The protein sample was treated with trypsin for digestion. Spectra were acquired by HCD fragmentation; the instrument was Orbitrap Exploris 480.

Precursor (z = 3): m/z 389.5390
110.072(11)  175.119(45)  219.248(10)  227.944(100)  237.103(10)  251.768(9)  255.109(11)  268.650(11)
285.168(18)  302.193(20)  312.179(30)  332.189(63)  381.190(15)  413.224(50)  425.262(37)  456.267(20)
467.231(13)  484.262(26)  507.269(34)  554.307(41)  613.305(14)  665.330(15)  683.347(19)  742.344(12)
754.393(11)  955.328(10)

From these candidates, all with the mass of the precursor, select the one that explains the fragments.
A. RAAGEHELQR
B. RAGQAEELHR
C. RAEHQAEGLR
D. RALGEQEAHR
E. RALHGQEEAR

Option B: RAGQAEELHR.

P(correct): 99%
Fragment assignments: Imm-H 110.072, y1 175.119, y4-H2O^2+ 268.650, b3 285.168, y2 312.179, b4 413.224, y3 425.262, a5 456.267, b5-NH3 467.231, b5 484.262, y4 554.307, b6 613.305, y5-H2O 665.330, y5 683.347, b7 742.344, y6 754.393